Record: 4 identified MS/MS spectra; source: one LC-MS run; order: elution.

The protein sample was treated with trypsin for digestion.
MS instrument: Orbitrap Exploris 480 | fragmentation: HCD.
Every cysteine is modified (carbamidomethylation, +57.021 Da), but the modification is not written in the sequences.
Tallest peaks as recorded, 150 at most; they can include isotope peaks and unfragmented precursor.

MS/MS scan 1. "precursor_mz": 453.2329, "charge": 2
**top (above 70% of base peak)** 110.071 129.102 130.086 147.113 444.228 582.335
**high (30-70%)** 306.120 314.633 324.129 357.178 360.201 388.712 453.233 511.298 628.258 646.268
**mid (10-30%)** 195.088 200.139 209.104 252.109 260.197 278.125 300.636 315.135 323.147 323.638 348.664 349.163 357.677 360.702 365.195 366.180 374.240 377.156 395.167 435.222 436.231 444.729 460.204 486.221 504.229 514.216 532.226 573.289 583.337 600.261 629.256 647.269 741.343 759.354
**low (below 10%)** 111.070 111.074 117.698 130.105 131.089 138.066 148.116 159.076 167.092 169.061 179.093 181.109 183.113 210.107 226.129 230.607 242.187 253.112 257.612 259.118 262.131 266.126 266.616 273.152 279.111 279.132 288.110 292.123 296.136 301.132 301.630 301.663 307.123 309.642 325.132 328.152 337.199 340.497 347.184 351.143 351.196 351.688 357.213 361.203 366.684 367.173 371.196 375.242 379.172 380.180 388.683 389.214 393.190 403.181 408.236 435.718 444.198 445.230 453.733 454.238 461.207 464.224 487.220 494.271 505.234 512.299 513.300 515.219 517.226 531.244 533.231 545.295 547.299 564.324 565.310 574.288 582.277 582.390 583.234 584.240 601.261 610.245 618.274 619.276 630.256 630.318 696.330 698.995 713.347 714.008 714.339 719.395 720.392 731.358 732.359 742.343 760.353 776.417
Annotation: 110.071: imm(H), 111.074: imm(H) 13C, 129.102: y1-18, 130.086: y1-17, 130.105: y1-18 13C, 131.089: y1-17 13C, 147.113: y1, 148.116: y1 13C, 159.076: a2, 167.092: internal GH-28, 169.061: b2-18, 181.109: internal HA-28, 195.088: internal GH, 209.104: internal HA, 210.107: internal HA 13C, 242.187: y2-18, 252.109: internal HN, 253.112: internal HN 13C, 257.612: b5-18^2, 260.197: y2, 266.126: internal GHA, 266.616: b5^2, 296.136: a3, 306.120: b3-18, 307.123: b3-18 13C, 314.633: b6-18^2, 315.135: b6-18^2 13C, 323.147: internal AHN, 323.638: b6^2, 324.129: b3, 325.132: b3 13C, 351.688: y6-17^2, 357.213: y3-17, 360.201: y6^2, 360.702: y6^2 13C, 361.203: y6^2 13C2, 365.195: internal HNI, 367.173: a4, 374.240: y3, 375.242: y3 13C, 377.156: b4-18, 380.180: b7^2, 388.712: y7^2, 389.214: y7^2 13C, 395.167: b4, 403.181: internal GHAH, 436.231: internal AHNI, 444.228: parent-18^2, 444.729: parent-18^2 13C, 445.230: parent-18^2 13C2, 453.233: parent^2, 453.733: parent^2 13C, 454.238: parent^2 13C2, 460.204: internal HAHN, 461.207: internal HAHN 13C, 494.271: y4-17, 504.229: a5, 505.234: a5 13C, 511.298: y4, 512.299: y4 13C, 513.300: y4 13C2, 514.216: b5-18, 515.219: b5-18 13C, 532.226: b5, 533.231: b5 13C, 565.310: y5-17, 582.335: y5, 583.337: y5 13C, 618.274: a6, 619.276: a6 13C, 628.258: b6-18, 629.256: b6-18 13C, 630.256: b6-18 13C2, 646.268: b6, 647.269: b6 13C, 719.395: y6, 720.392: y6 13C, 731.358: a7, 732.359: a7 13C, 741.343: b7-18, 742.343: b7-18 13C, 759.354: b7, 760.353: b7 13C, 776.417: y7
Top candidate: EGHAHNIK
Probability correct: 0.99
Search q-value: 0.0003
Measured neutral mass: 904.451 Da

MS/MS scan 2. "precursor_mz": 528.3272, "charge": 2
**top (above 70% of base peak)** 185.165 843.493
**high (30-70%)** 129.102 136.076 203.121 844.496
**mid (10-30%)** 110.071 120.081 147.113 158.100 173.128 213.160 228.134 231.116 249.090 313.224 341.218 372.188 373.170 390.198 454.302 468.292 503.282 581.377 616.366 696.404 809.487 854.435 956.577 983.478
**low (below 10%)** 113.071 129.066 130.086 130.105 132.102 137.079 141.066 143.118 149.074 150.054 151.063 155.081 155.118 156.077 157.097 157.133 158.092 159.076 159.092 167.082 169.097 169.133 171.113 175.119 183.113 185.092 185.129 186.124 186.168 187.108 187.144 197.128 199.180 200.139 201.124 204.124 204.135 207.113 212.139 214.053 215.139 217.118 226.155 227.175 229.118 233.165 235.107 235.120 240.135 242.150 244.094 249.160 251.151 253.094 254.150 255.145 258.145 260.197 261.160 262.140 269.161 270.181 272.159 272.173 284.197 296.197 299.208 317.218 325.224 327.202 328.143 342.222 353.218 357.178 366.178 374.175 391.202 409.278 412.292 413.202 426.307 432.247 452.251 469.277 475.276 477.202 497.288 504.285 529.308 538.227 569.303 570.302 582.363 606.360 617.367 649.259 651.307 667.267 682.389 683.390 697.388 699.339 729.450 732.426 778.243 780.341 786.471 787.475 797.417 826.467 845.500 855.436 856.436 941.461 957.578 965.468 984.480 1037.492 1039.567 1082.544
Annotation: 129.102: y1-18, 130.086: y1-17, 130.105: y1-18 13C, 147.113: y1, 185.165: a2, 186.168: a2 13C, 213.160: b2, 228.134: internal LGG, 262.140: y2, 270.181: b3, 284.197: internal GLL, 299.208: a4, 327.202: b4, 341.218: internal LGGL, 342.222: internal LGGL 13C, 357.178: internal IQD, 372.188: y3-18, 373.170: y3-17, 374.175: y3-17 13C, 390.198: y3, 391.202: y3 13C, 503.282: y4, 504.285: y4 13C, 616.366: y5, 617.367: y5 13C, 729.450: y6, 786.471: y7, 787.475: y7 13C, 826.467: y8-17, 843.493: y8, 844.496: y8 13C, 845.500: y8 13C2, 956.577: y9, 957.578: y9 13C
Top candidate: VLGGLLIQDK
Probability correct: 0.99
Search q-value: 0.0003
Measured neutral mass: 1054.640 Da
Looks chimeric with: MVLGTVEGDLHDIGK (3+), giving 204.135: y2, 231.116: b2, 317.218: y3, 432.247: y4, 569.303: y5, 682.389: y6, 797.417: y7, 854.435: y8, 983.478: y9, 1082.544: y10

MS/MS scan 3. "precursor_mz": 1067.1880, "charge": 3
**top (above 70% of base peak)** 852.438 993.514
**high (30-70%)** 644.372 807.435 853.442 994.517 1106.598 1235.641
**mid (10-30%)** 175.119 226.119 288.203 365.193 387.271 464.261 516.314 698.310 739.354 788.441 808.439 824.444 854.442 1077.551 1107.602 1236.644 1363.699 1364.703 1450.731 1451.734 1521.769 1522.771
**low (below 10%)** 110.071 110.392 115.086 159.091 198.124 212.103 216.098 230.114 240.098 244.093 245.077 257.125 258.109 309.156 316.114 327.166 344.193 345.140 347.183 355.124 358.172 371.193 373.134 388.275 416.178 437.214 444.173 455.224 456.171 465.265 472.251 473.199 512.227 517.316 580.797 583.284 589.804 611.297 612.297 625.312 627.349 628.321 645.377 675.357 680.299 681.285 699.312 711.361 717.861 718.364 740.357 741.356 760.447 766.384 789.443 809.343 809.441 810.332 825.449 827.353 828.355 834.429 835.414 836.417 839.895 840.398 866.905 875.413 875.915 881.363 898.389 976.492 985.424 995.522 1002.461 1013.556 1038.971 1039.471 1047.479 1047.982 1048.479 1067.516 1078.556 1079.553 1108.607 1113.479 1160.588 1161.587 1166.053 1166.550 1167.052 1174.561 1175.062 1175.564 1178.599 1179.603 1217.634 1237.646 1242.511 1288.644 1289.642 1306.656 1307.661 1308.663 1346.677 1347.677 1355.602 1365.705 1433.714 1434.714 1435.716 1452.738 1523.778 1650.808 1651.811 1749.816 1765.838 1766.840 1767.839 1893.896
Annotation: 110.071: imm(H), 159.091: imm(W), 175.119: y1, 198.124: internal PQ-28, 212.103: internal QT-18, 216.098: internal SQ, 226.119: internal PQ, 230.114: internal QT, 240.098: internal QE-18, 244.093: internal QD, 245.077: internal DE, 257.125: internal QQ, 258.109: internal QE, 288.203: y2, 309.156: internal PQT-18, 316.114: internal DEA, 327.166: internal PQT, 345.140: internal SQE, 347.183: b3-18, 355.124: internal QDE-18, 358.172: internal QTQ, 365.193: b3, 371.193: internal QEL, 373.134: internal QDE, 387.271: y3, 388.275: y3 13C, 416.178: internal EASQ, 444.173: internal QDEA, 455.224: internal PQTQ, 464.261: b4, 465.265: b4 13C, 473.199: internal TQQD, 512.227: internal HVM(ox)Q, 516.314: y4, 517.316: y4 13C, 580.797: b10-18^2, 583.284: internal PQTQQ, 589.804: b10^2, 611.297: b5, 612.297: b5 13C, 627.349: y5-17, 644.372: y5, 645.377: y5 13C, 675.357: b6-64, 698.310: internal PQTQQD, 699.312: internal PQTQQD 13C, 711.361: a6, 717.861: b12^2, 718.364: b12^2 13C, 739.354: b6, 740.357: b6 13C, 741.356: b6 13C2, 788.441: b7-64, 789.443: b7-64 13C, 807.435: y6, 808.439: y6 13C, 809.441: y6 13C2, 824.444: a7, 825.449: a7 13C, 834.429: b7-18, 835.414: b7-17, 836.417: b7-17 13C, 839.895: b14^2, 840.398: b14^2 13C, 852.438: b7, 853.442: b7 13C, 854.442: b7 13C2, 866.905: b15-17^2, 875.413: b15^2, 875.915: b15^2 13C, 976.492: y7-17, 993.514: y7, 994.517: y7 13C, 995.522: y7 13C2, 1013.556: b9-64, 1038.971: b18-17^2, 1039.471: b18-17^2 13C, 1047.479: b18^2, 1047.982: b18^2 13C, 1048.479: b18^2 13C2, 1077.551: b9, 1078.556: b9 13C, 1079.553: b9 13C2, 1106.598: y8, 1107.602: y8 13C, 1108.607: y8 13C2, 1160.588: b10-18, 1161.587: b10-18 13C, 1166.053: y19-17^2, 1166.550: y19-17^2 13C, 1167.052: y19-17^2 13C2, 1174.561: y19^2, 1175.062: y19^2 13C, 1175.564: y19^2 13C2, 1178.599: b10, 1179.603: b10 13C, 1217.634: y9-18, 1235.641: y9, 1236.644: y9 13C, 1237.646: y9 13C2, 1288.644: b11-18, 1289.642: b11-18 13C, 1306.656: b11, 1307.661: b11 13C, 1308.663: b11 13C2, 1346.677: y10-17, 1347.677: y10-17 13C, 1363.699: y10, 1364.703: y10 13C, 1365.705: y10 13C2, 1433.714: y11-17, 1434.714: b12, 1435.716: b12 13C, 1450.731: y11, 1451.734: y11 13C, 1452.738: y11 13C2, 1521.769: y12, 1522.771: y12 13C, 1523.778: y12 13C2, 1650.808: y13, 1651.811: y13 13C, 1749.816: b15, 1765.838: y14, 1766.840: y14 13C, 1767.839: y14 13C2, 1893.896: y15
Top candidate: NLHVM(ox)QLPQTQQDEASQELWYQEVLR
Probability correct: 0.99
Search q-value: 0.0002
Measured neutral mass: 3198.542 Da

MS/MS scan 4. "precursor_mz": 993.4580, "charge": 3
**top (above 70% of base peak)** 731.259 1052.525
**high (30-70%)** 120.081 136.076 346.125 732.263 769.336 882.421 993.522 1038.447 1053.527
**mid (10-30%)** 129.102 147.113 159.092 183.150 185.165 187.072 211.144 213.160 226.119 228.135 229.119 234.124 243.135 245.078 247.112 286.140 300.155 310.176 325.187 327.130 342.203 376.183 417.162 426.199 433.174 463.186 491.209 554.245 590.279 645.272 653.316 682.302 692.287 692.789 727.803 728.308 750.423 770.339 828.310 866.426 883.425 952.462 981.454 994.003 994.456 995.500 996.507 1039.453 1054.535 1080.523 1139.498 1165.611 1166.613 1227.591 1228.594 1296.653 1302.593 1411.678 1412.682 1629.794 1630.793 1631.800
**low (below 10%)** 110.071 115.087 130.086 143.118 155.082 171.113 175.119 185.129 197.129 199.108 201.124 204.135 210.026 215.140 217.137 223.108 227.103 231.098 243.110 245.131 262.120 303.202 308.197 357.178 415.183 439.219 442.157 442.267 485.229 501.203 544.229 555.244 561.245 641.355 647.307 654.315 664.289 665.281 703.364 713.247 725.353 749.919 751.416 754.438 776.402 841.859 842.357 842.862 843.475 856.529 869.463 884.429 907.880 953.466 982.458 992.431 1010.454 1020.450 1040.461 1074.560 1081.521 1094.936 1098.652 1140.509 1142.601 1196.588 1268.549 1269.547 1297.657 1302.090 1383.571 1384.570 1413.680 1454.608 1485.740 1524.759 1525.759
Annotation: 129.102: y1-18, 130.086: y1-17, 136.076: imm(Y), 143.118: internal LG-28, 147.113: y1, 171.113: internal LG, 183.150: internal PI-28, 185.129: internal AL, 187.072: internal DA, 197.129: internal IT-18, 201.124: internal LS, 211.144: internal PI, 215.140: internal IT, 217.137: internal ML-28, 229.119: internal LD, 231.098: internal TE, 245.078: internal ED, 245.131: internal ML, 300.155: internal DAL, 308.197: internal PPI, 310.176: y2, 327.130: internal NDP, 346.125: internal TED, 415.183: internal DALD, 417.162: internal TEDA, 439.219: y3, 442.267: internal ILSQ, 463.186: b8^2, 501.203: internal DDRN, 554.245: y4, 555.244: y4 13C, 561.245: b10-18^2, 653.316: internal PPITED, 654.315: internal PPITED 13C, 664.289: y5-18, 665.281: y5-17, 682.302: y5, 692.287: b12^2, 692.789: b12^2 13C, 713.247: b6-18, 727.803: b13^2, 728.308: b13^2 13C, 731.259: b6, 732.263: b6 13C, 769.336: y6, 770.339: y6 13C, 828.310: b7, 841.859: b15^2, 842.357: b15^2 13C, 842.862: b15^2 13C2, 882.421: y7, 883.425: y7 13C, 884.429: y7 13C2, 995.500: y8, 996.507: y8 13C, 1010.454: a9, 1038.447: b9, 1039.453: b9 13C, 1040.461: b9 13C2, 1052.525: y9, 1053.527: y9 13C, 1054.535: y9 13C2, 1139.498: b10, 1140.509: b10 13C, 1165.611: y10, 1166.613: y10 13C, 1268.549: b11, 1269.547: b11 13C, 1296.653: y11, 1297.657: y11 13C, 1383.571: b12, 1384.570: b12 13C, 1411.678: y12, 1412.682: y12 13C, 1413.680: y12 13C2, 1454.608: b13, 1524.759: y13, 1525.759: y13 13C
Top candidate: DDDRNDPPITEDALDMLGILSQDEYK
Probability correct: 0.99
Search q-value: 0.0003
Measured neutral mass: 2977.352 Da